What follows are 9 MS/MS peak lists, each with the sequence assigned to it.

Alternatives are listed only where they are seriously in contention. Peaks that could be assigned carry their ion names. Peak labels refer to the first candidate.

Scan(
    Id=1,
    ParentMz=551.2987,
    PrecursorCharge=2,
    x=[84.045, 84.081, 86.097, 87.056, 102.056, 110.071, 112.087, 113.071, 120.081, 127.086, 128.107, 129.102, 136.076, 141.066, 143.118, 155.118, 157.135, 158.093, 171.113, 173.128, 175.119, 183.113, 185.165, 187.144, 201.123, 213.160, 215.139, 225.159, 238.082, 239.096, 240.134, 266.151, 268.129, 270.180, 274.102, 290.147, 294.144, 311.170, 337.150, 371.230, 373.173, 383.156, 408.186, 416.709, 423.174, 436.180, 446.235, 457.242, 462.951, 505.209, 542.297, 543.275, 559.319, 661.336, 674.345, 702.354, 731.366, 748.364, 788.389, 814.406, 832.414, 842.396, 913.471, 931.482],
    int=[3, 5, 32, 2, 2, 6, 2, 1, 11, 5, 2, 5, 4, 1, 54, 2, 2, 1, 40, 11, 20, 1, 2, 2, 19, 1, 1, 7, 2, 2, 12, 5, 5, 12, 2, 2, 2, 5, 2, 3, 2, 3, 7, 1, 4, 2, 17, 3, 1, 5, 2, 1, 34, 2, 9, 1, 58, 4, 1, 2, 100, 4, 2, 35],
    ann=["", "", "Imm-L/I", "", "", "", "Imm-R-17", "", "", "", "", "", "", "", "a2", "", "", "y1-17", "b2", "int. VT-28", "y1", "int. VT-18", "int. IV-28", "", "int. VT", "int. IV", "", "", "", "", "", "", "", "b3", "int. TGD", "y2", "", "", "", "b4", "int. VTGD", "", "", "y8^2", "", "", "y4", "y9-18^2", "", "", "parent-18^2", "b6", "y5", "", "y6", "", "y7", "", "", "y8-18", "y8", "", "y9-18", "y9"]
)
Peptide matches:
#1 GIVTGDLGVDR 0.99
Share of listed intensity explained: 78%; Bond coverage: 8 of 10

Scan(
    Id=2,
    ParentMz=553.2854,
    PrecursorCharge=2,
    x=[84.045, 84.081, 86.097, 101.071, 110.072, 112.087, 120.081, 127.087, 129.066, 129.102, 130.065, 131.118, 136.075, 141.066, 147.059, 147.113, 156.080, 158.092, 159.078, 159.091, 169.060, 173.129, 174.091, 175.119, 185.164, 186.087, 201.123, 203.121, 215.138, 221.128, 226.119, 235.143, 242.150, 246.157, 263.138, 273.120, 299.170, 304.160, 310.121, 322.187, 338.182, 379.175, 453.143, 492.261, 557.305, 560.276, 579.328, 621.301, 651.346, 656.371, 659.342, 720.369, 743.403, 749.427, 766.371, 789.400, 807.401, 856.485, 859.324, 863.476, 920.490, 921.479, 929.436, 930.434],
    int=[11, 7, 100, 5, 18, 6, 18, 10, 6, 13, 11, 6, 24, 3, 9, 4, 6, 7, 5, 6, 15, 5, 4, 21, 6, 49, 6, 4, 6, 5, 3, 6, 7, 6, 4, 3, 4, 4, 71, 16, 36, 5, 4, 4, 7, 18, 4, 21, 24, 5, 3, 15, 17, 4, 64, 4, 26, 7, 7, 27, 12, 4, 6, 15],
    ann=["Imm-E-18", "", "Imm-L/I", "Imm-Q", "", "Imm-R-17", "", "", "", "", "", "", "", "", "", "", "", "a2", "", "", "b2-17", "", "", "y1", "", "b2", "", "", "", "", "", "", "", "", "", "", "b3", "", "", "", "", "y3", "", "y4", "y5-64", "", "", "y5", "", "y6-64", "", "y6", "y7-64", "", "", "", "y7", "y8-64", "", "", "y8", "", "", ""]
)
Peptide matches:
#1 GQLSVEIM(+15.99)GR 0.99
Share of listed intensity explained: 39%; Bond coverage: 7 of 9

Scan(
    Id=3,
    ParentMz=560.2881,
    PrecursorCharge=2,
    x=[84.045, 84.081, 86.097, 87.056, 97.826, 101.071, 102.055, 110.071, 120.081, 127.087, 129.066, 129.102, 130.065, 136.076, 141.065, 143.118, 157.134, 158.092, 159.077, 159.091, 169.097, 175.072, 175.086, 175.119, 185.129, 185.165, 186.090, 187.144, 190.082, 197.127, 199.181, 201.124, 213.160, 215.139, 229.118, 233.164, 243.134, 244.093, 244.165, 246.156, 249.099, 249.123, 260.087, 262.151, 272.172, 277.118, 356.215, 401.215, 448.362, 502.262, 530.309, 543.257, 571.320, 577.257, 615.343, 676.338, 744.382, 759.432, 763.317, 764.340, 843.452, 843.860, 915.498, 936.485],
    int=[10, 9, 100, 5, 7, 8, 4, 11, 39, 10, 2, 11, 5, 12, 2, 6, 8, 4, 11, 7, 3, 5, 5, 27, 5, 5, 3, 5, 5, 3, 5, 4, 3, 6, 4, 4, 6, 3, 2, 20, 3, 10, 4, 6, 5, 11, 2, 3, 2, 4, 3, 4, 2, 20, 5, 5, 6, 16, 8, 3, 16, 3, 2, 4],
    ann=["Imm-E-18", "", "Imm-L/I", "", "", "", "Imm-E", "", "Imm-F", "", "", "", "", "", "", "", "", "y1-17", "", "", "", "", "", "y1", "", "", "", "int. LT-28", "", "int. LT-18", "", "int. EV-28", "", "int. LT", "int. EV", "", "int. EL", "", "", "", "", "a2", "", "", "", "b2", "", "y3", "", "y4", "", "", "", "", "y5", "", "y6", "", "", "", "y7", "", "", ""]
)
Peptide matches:
#1 FEVELTPER 0.99
Share of listed intensity explained: 49%; Bond coverage: 6 of 8

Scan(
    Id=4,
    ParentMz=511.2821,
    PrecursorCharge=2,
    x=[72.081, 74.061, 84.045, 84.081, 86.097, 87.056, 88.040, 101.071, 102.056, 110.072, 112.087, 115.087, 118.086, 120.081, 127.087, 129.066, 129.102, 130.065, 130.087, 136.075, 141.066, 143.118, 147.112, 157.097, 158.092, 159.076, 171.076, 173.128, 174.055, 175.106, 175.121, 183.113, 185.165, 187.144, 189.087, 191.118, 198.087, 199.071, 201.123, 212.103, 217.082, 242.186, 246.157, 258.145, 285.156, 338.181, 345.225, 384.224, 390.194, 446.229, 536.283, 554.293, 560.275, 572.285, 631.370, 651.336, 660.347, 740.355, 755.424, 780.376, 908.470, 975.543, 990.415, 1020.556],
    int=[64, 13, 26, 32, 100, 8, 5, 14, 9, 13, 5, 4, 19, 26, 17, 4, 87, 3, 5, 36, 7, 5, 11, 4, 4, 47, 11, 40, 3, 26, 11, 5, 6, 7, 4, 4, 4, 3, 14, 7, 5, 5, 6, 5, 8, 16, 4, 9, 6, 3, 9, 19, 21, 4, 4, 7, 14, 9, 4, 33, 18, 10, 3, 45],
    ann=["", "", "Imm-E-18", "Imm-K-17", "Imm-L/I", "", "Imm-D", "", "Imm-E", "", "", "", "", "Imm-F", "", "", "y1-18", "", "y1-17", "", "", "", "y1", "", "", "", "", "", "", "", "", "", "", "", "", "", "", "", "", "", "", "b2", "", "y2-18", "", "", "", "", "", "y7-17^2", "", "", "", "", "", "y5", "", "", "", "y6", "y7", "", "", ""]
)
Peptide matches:
#1 LKEFDLEK 0.95
Share of listed intensity explained: 38%; Bond coverage: 4 of 7

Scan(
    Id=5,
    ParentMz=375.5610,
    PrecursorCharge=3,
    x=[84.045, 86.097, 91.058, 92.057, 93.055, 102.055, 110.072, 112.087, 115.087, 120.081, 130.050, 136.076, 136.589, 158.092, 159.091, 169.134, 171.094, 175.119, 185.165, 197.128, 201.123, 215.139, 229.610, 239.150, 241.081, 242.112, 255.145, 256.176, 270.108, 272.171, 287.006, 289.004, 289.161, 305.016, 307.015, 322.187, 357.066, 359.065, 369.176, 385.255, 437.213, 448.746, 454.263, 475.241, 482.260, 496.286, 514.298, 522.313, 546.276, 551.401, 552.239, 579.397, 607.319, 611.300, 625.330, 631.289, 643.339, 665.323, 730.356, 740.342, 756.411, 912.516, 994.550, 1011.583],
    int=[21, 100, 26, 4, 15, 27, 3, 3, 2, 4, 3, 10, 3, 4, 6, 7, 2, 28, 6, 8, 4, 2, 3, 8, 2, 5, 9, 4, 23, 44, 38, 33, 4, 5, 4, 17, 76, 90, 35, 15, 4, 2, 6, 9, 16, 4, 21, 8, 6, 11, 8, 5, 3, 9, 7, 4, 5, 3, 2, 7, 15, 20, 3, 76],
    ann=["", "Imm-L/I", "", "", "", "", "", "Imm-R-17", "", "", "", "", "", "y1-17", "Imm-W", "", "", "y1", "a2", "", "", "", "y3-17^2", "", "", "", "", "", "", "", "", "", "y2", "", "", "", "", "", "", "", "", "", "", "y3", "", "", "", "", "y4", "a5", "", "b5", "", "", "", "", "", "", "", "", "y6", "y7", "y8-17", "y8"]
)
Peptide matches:
#1 IVRPLAWNR 0.99
Share of listed intensity explained: 31%; Bond coverage: 7 of 8

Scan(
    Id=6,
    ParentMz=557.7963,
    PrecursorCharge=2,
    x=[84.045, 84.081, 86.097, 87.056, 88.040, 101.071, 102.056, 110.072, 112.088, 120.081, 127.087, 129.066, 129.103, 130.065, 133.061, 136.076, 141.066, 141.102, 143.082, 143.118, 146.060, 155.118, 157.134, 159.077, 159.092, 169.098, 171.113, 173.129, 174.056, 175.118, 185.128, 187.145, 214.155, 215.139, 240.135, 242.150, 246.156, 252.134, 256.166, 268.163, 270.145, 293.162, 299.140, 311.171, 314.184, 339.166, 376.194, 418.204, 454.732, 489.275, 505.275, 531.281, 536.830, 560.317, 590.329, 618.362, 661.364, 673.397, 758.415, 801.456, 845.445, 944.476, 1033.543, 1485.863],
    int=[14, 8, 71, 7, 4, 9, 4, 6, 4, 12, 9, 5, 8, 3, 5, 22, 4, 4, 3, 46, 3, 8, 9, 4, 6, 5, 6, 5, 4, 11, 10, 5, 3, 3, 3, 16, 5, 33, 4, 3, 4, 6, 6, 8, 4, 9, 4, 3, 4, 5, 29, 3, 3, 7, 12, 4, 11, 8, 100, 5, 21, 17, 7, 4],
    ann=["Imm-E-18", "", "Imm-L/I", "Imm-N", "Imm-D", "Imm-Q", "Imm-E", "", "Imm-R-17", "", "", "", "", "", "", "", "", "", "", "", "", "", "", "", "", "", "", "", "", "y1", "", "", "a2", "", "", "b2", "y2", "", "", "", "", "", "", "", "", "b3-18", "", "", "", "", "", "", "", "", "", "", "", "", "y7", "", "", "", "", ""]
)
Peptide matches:
#1 LQDNLEVGAR 0.95
Share of listed intensity explained: 38%; Bond coverage: 4 of 9

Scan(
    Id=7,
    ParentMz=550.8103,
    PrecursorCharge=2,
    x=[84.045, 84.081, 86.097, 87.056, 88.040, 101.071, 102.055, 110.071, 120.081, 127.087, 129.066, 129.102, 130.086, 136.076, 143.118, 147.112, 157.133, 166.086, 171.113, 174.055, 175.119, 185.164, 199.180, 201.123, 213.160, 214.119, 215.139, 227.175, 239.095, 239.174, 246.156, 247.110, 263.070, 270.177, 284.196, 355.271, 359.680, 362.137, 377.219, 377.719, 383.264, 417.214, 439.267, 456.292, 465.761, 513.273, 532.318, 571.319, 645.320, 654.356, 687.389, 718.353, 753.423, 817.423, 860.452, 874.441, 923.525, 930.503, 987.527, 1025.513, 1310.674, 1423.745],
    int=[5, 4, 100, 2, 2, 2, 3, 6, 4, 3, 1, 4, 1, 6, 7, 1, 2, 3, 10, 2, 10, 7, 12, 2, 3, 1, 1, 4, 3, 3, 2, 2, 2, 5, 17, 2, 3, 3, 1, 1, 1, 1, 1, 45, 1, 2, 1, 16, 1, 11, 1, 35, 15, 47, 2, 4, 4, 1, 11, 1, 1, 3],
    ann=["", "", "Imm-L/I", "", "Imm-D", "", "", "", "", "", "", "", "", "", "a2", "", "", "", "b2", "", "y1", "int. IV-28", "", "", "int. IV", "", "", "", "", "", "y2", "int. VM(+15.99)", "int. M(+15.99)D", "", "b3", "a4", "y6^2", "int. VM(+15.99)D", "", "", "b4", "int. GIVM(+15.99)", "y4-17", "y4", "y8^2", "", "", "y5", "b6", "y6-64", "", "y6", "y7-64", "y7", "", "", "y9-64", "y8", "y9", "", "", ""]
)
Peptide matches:
#1 LGIVM(+15.99)DPIAR 0.99
Share of listed intensity explained: 79%; Bond coverage: 8 of 9

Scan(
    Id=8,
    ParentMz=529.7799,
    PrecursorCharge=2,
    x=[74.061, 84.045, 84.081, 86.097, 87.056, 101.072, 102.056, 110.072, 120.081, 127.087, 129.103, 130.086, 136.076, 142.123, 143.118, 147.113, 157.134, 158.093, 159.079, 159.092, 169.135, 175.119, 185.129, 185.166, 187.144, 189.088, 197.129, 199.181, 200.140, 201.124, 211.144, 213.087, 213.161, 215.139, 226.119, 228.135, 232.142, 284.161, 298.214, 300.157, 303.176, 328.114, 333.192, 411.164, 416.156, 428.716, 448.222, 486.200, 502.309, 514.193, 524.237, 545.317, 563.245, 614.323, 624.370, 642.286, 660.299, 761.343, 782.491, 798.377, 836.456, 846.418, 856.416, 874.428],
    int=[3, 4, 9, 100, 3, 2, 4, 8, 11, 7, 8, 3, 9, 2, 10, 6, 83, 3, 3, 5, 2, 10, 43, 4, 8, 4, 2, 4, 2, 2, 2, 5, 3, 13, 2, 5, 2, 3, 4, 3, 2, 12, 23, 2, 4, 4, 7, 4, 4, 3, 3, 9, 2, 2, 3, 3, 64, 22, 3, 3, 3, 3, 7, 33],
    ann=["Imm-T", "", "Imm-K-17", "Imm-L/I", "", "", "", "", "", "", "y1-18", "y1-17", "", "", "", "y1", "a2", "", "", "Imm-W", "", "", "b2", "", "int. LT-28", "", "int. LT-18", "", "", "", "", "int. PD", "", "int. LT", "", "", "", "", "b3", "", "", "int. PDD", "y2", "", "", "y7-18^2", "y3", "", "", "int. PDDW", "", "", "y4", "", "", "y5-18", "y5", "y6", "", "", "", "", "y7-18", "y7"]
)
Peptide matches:
#1 AILTPDDWK 0.99
Share of listed intensity explained: 75%; Bond coverage: 7 of 8

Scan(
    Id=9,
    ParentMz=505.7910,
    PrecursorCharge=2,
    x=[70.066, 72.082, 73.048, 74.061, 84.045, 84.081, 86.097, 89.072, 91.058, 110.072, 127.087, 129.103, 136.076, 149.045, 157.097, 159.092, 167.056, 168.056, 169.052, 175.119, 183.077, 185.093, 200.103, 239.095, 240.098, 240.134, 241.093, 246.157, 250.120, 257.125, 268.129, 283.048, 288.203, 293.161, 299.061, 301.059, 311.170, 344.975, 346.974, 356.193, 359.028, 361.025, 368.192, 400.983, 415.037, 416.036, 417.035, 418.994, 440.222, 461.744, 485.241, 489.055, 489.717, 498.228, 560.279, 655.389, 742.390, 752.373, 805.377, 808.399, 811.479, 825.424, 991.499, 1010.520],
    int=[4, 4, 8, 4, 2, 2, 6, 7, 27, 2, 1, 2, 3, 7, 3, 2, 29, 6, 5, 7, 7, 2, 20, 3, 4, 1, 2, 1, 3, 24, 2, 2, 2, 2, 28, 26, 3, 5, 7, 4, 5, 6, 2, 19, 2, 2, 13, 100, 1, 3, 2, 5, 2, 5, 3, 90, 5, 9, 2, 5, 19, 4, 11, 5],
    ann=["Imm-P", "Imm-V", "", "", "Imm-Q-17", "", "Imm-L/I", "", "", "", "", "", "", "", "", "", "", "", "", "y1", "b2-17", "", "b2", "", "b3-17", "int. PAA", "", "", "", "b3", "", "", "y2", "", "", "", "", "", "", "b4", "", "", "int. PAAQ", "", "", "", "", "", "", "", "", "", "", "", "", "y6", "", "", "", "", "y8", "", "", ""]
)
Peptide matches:
#1 AQGVPAAQIR 0.99
Share of listed intensity explained: 33%; Bond coverage: 5 of 9

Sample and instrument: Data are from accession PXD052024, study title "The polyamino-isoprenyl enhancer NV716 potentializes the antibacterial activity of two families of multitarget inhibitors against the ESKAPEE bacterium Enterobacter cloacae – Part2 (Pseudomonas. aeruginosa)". The sample material stems from Pseudomonas aeruginosa BWHPSA046. Peptides were produced with trypsin as the protease. Instrument for these spectra: Q Exactive Plus. Where isotope peaks gave a fragment's charge, it was converted to its singly charged m/z.